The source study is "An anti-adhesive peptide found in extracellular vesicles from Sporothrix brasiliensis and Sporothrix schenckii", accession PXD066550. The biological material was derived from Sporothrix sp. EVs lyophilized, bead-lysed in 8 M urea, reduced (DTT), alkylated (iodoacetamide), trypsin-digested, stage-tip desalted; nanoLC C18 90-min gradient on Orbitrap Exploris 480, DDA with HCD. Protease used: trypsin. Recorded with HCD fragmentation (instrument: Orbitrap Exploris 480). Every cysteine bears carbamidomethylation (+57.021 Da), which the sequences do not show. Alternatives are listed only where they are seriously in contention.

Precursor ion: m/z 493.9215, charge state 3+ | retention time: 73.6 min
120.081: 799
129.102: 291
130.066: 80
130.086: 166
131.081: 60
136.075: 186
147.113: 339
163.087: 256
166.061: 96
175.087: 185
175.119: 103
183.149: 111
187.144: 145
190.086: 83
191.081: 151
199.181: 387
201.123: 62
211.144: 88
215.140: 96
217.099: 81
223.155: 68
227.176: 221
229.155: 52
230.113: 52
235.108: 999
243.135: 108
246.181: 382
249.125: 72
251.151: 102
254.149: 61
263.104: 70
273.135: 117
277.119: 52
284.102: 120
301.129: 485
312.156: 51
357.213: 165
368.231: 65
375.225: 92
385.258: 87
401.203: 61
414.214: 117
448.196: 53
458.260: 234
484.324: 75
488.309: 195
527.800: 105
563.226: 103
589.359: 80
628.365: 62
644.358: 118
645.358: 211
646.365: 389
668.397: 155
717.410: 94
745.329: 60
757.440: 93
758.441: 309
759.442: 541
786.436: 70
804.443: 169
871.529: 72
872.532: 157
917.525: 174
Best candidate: DFYHLSAGTLEVK 99%
Mods: none | Precursor error: +1.4 ppm | Intensity explained: 60% | Cleavages seen: 11 of 12 | Neutral mass: 1478.743 Da
What each peak is: 120.081 is imm. F, 129.102 is y1-H2O, 130.086 is y1-NH3, 136.075 is imm. Y, 147.113 is y1, 187.144 is internal TL-CO, 201.123 is internal LS, 215.140 is internal TL, 223.155 is internal HL-CO, 229.155 is y2-NH3, 230.113 is internal AGT, 235.108 is a2, 243.135 is internal LE, 246.181 is y2, 251.151 is internal HL, 263.104 is b2, 273.135 is internal YH-CO, 301.129 is internal YH, 357.213 is y3-H2O, 375.225 is y3, 401.203 is internal GTLE, 414.214 is internal YHL, 448.196 is internal FYH, 488.309 is y4, 527.800 is y10++, 563.226 is b4, 589.359 is y5, 628.365 is y6-H2O, 646.365 is y6, 717.410 is y7, 745.329 is b6-H2O, 786.436 is y8-H2O, 804.443 is y8, 917.525 is y9